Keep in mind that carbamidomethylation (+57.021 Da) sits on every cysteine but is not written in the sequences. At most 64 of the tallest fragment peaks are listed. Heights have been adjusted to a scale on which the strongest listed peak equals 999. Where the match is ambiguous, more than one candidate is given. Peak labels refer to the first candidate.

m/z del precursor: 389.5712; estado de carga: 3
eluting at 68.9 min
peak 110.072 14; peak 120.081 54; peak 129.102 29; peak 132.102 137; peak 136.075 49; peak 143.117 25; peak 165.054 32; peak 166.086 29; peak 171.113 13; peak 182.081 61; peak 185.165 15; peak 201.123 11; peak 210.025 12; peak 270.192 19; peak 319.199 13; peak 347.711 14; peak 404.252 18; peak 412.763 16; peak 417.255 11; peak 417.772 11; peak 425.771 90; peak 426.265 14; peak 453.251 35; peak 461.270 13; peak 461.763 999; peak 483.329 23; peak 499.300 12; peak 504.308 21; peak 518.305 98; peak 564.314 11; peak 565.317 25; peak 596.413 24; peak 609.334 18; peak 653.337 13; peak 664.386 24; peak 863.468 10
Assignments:
132.10 → y1
143.12 → internal-GI-CO
171.11 → internal-GI
270.19 → b2
319.20 → b5²⁺
347.71 → b6²⁺
404.25 → b7²⁺
453.25 → b8-NH3²⁺
461.76 → b8²⁺
518.31 → b9²⁺
653.34 → internal-PNRGID
Match: RIPNRGIDLL 0.99
Mass error: -1.2 ppm
Cleavages seen: 6 of 9
Taxon: Homo sapiens
Observed mass: 1165.692 Da
Order not shown by the fragments: R1-I2, P3-R5

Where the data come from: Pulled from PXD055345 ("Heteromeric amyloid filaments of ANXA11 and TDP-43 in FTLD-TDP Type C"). The sample is from Homo sapiens. The sample: material: prefrontal cortex, sarkosyl-insoluble filament extract; clinical group: FTLD-TDP type C; extract: sarkosyl-insoluble, chymotrypsin digest; fraction: 4. The peptides come from proteins digested with chymotrypsin. Fragmentation by HCD; spectra measured on Q Exactive Plus.